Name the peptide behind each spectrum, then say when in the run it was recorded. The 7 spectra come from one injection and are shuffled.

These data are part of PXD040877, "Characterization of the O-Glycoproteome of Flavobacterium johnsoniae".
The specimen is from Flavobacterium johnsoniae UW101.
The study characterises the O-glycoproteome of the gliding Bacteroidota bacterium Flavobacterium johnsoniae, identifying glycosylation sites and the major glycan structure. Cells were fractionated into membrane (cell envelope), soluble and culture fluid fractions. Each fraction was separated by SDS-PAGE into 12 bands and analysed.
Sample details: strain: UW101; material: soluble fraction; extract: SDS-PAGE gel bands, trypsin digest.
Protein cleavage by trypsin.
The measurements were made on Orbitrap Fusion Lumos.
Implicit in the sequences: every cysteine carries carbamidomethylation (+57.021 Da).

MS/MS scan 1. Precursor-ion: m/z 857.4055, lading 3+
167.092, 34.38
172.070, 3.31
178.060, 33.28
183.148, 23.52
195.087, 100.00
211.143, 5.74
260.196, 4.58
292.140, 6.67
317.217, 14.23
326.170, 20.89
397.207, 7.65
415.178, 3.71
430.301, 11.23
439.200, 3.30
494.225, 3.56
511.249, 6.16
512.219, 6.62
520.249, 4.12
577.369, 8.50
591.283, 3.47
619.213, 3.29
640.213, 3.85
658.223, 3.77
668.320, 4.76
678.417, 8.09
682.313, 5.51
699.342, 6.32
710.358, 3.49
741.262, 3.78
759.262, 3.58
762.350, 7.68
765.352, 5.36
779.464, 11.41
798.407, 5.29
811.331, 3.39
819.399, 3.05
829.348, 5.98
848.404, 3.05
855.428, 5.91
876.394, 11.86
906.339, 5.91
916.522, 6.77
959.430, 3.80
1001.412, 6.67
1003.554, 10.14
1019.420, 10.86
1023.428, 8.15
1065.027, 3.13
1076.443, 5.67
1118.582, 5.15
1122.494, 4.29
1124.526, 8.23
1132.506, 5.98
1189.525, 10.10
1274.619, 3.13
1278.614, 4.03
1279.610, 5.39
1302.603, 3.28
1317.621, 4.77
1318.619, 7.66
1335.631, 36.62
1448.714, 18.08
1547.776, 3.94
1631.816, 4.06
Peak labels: 167.092 a2; 172.070 int NG; 183.148 int PI-CO; 195.087 b2; 211.143 int PI; 260.196 y2; 292.140 b3; 317.217 y3; 326.170 int PID; 397.207 int PIDA; 430.301 y4; 511.249 int PIDAN; 512.219 b10 2+; 520.249 b5; 577.369 y5; 591.283 b6; 668.320 y12 2+; 678.417 y6; 762.350 b8; 779.464 y7; 848.404 a9; 876.394 b9; 916.522 y8; 959.430 b10-CH4SO; 1003.554 y9; 1023.428 b10; 1118.582 y10; 1122.494 b11; 1278.614 y11; 1279.610 y11 isotope; 1317.621 y12-H2O; 1318.619 y12-H2O isotope; 1335.631 y12; 1448.714 y13; 1547.776 y14
Sequence: GHPIDANGNM[Oxidation]VIGCDSHTTFLGLK - 0.99
Retention time: 31.0 min

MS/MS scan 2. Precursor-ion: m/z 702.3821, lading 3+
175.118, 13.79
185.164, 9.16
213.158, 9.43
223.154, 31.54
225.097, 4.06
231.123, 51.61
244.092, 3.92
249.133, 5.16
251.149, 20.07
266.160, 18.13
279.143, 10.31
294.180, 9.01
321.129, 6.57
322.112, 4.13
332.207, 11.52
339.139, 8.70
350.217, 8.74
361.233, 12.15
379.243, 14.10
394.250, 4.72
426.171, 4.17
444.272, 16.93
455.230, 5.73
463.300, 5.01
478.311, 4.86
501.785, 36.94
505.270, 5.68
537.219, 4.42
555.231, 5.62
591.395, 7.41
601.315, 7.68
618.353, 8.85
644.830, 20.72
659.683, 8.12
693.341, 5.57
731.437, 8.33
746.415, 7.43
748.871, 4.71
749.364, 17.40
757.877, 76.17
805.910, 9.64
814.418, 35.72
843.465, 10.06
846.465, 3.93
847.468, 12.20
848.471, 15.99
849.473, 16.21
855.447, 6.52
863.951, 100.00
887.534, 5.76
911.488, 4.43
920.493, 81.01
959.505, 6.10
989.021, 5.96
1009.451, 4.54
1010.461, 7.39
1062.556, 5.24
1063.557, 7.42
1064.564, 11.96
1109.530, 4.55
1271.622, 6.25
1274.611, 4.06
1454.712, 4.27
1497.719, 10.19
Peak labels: 175.118 y1; 185.164 int IV-CO; 213.158 int IV; 223.154 int HI-CO; 249.133 b2-NH3; 251.149 int HI; 266.160 b2; 350.217 int HIV; 361.233 b3-H2O; 379.243 b3; 444.272 y8 2+; 463.300 int HIVL; 478.311 b4; 501.785 y9 2+; 505.270 y5; 591.395 b5; 618.353 y6; 644.830 y12 2+; 659.683 y18 3+; 731.437 y7; 748.871 y14-H2O 2+; 749.364 y14-NH3 2+; 757.877 y14 2+; 805.910 y15-NH3 2+; 814.418 y15 2+; 855.447 y16-NH3 2+; 863.951 y16 2+; 887.534 y8; 911.488 y17-H2O 2+; 920.493 y17 2+; 989.021 y18 2+; 1271.622 y12-NH3; 1497.719 y14-NH3
Sequence: KHIVLPEGNDDRIITAASR - 0.99
Retention time: 25.8 min

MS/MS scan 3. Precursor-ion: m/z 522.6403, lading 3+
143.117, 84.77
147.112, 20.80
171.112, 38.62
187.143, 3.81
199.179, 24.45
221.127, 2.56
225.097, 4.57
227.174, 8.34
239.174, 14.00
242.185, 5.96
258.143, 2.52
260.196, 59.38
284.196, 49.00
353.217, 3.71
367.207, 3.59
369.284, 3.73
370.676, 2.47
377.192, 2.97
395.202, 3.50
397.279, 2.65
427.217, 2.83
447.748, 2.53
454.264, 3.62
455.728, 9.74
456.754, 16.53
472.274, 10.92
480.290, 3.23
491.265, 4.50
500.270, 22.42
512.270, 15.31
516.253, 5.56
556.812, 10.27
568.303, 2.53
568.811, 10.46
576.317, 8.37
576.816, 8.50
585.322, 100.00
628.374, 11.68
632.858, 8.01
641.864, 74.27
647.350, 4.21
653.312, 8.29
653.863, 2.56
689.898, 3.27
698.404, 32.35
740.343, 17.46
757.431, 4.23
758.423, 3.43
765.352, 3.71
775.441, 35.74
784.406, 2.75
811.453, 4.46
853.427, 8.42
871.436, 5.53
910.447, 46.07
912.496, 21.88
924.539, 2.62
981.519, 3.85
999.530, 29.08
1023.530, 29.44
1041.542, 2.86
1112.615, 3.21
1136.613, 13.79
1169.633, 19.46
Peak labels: 143.117 a2; 147.112 y1; 171.112 b2; 199.179 int LL-CO; 225.097 int SH; 227.174 int LL; 242.185 y2-H2O; 258.143 int GLS; 260.196 y2; 284.196 b3; 369.284 a4; 395.202 int GLSH; 397.279 b4; 447.748 y7-H2O 2+; 454.264 y4-H2O; 456.754 y7 2+; 472.274 y4; 491.265 y8-H2O 2+; 500.270 y8 2+; 516.253 int FRPD; 556.812 y9 2+; 576.317 y10-H2O 2+; 576.816 y10-H2O 2+ isotope; 585.322 y10 2+; 628.374 y5; 632.858 y11-H2O 2+; 641.864 y11 2+; 653.863 b12 2+; 689.898 y12-NH3 2+; 698.404 y12 2+; 757.431 y6-H2O; 775.441 y6; 912.496 y7; 981.519 y8-H2O; 999.530 y8; 1112.615 y9; 1169.633 y10
Sequence: GLLLGLSHFRPDLK - 0.99
Retention time: 34.5 min

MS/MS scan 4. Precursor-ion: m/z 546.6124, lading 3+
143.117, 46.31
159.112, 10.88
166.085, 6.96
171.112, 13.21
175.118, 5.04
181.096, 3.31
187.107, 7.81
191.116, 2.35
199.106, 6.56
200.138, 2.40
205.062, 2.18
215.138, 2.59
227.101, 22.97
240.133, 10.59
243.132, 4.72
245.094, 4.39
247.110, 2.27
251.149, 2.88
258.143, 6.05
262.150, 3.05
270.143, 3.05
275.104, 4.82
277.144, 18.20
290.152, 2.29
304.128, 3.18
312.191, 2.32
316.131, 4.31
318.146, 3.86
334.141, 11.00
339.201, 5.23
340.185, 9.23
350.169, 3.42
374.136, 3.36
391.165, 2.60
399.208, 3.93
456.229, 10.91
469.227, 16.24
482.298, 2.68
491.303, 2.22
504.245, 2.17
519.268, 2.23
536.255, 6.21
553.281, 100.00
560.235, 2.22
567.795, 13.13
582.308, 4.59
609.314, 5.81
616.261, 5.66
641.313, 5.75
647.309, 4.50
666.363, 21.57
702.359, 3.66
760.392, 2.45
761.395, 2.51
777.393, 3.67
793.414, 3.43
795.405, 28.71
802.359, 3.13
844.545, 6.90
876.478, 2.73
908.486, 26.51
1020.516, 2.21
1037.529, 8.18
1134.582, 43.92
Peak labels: 143.117 a2; 159.112 int SV-CO; 171.112 b2; 175.118 y1; 187.107 int SV; 199.106 int PE-CO; 215.138 int EI-CO; 227.101 int PE; 240.133 b3-H2O; 243.132 int EI; 245.094 int M[Oxidation]P; 247.110 int VM[Oxidation]; 258.143 b3; 262.150 y2; 277.144 y5 2+; 316.131 int SVM[Oxidation]-H2O; 334.141 int SVM[Oxidation]; 339.201 b4-H2O; 340.185 int PEI; 374.136 int M[Oxidation]PE; 399.208 y3; 456.229 y4; 469.227 int PEIE; 504.245 b5; 519.268 y9 2+; 536.255 y5-NH3; 553.281 y5; 567.795 y10 2+; 582.308 int PEIEI; 609.314 y11-CH4SO 2+; 641.313 y11 2+; 666.363 y6; 777.393 y7-H2O; 795.405 y7; 908.486 y8; 1037.529 y9; 1134.582 y10
Sequence: GISVM[Oxidation]PEIEIPGHSR - 0.99
Retention time: 31.3 min

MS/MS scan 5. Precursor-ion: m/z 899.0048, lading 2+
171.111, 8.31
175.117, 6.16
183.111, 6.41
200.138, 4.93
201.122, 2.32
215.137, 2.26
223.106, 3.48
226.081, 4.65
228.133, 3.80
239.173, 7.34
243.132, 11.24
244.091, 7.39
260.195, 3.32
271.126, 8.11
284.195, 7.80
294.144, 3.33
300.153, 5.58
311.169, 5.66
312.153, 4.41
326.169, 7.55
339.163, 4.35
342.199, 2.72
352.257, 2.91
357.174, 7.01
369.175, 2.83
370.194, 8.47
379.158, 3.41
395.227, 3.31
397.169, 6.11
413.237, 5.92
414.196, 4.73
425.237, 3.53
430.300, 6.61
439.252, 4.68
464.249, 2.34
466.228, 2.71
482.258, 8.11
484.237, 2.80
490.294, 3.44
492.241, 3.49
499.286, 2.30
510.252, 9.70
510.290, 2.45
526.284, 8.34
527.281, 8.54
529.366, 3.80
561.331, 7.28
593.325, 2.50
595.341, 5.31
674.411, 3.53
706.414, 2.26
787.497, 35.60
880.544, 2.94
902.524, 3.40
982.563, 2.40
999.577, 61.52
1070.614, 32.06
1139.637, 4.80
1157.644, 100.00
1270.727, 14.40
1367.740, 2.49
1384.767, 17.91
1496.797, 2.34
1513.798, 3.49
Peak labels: 171.111 b2; 175.117 y1; 183.111 int IS-H2O; 200.138 int NI-CO; 201.122 int IS; 215.137 int TL; 226.081 int EN-H2O; 228.133 int NI; 243.132 int LE; 244.091 int EN; 284.195 b3; 300.153 int GLE; 326.169 int PDL; 339.163 int LEN-H2O; 342.199 int DLL; 357.174 int LEN; 395.227 b4-H2O; 413.237 b4; 414.196 int GLEN; 439.252 int PDLL; 490.294 y4; 499.286 a5; 510.252 b5-NH3; 510.290 int PDLLA; 527.281 b5; 561.331 y5; 674.411 y6; 787.497 y7; 902.524 y8; 999.577 y9; 1070.614 y10; 1139.637 y11-H2O; 1157.644 y11; 1270.727 y12; 1367.740 y13-NH3; 1384.767 y13; 1496.797 y14-NH3; 1513.798 y14
Sequence: LGLENISAPDLLATLTR - 0.99
Retention time: 47.7 min

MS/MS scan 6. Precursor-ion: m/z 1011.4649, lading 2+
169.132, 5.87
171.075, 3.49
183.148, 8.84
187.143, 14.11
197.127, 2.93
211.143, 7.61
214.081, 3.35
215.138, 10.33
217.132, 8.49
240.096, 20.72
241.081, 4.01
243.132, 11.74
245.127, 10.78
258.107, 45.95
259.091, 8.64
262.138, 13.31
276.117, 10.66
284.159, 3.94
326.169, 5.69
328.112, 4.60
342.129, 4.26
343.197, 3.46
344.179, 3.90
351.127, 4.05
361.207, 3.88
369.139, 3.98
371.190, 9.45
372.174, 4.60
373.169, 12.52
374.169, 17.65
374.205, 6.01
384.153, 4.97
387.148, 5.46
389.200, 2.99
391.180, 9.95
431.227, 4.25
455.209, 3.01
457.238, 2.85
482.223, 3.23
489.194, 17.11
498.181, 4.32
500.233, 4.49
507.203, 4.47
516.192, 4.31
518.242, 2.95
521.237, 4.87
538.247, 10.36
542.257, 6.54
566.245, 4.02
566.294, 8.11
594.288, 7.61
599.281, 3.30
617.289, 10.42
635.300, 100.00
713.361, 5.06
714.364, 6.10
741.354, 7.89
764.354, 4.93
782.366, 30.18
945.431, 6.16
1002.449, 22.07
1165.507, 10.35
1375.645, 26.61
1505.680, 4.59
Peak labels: 183.148 int PL-CO; 187.143 int TI-CO; 197.127 int TI-H2O; 211.143 int PL; 215.138 int TI; 217.132 int FP-CO; 241.081 int EE-H2O; 243.132 int IE; 245.127 int FP; 258.107 b3-H2O; 259.091 int EE; 262.138 y2; 276.117 b3; 326.169 int TIE-H2O; 344.179 int TIE; 361.207 a4; 371.190 b4-H2O; 372.174 int IEE; 373.169 y3-H2O; 374.169 int PFE; 374.205 int PLY; 384.153 int YGY; 389.200 b4; 391.180 y3; 431.227 int PLYG; 489.194 int PFED; 500.233 b5-H2O; 518.242 b5; 521.237 int FPFE; 538.247 y4; 594.288 int PLYGY; 617.289 y5-H2O; 635.300 y5; 741.354 int PLYGYF; 764.354 y6-H2O; 782.366 y6; 945.431 y7; 1002.449 y8; 1165.507 y9; 1375.645 y11
Sequence: SSTIEEPLYGYFPFEDK - 0.99
Retention time: 42.7 min

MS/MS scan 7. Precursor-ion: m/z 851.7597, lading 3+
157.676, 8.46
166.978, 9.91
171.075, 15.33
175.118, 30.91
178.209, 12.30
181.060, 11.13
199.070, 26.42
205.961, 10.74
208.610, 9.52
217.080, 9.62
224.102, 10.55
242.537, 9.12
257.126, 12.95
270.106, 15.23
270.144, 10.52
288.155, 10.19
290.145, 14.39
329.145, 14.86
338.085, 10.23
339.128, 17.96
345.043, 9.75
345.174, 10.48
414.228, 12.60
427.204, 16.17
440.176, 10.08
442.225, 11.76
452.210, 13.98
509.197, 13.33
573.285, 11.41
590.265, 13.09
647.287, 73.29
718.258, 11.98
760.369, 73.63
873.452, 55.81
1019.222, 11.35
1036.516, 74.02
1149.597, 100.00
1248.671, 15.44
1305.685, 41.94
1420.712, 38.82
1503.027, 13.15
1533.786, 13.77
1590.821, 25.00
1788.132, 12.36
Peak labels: 175.118 y1; 199.070 b2-H2O; 217.080 b2; 270.106 b3-H2O; 270.144 int SIS-H2O; 288.155 int SIS; 290.145 y2; 345.174 int SSLG; 427.204 y3; 590.265 y4; 647.287 y5; 760.369 y6; 873.452 y7; 1036.516 y8; 1149.597 y9; 1248.671 y10; 1305.685 y11; 1420.712 y12; 1533.786 y13; 1590.821 y14
Sequence: ESASTSISSLGLDGVLYLLGYHDR - 0.99
Retention time: 50.3 min